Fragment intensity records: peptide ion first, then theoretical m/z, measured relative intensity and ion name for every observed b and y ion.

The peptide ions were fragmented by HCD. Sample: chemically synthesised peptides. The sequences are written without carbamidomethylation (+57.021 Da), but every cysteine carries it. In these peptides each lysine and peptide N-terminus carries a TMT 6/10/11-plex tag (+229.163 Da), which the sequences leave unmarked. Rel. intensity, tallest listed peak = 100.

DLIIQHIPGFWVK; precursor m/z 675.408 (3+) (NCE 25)
376.276	5	y1
475.287	100	b6(2+)
481.787	33	y6(2+)
531.829	89	b7(2+)
538.329	5	y7(2+)
571.365	3	b3
580.355	1	b8(2+)
606.858	1	y8(2+)
608.866	2	b9(2+)
661.423	6	y3
682.400	4	b10(2+)
684.449	3	b4
775.440	2	b11(2+)
808.492	2	y4
812.508	20	b5
824.974	2	b12(2+)
865.513	3	y5
949.567	8	b6
962.566	100	y6
1062.651	13	b7
1075.650	2	y7

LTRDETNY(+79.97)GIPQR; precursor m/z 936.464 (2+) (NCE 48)
175.119	100	y1
303.178	10	y2
343.254	46	b1
400.230	73	y3
444.302	18	b2
473.264	2	b6(2+)
513.314	5	y4
530.285	17	b7(2+)
570.336	6	y5
600.403	13	b3
651.800	4	b8(2+)
680.311	2	b9(2+)
715.430	12	b4
844.473	4	b5
945.520	1	b6
1028.456	1	y8
1059.563	6	b7

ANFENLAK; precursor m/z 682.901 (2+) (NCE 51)
301.207	94	b1
376.276	34	y1
415.250	100	b2
447.313	22	y2
560.397	6	y3
562.319	29	b3
691.361	33	b4
805.404	19	b5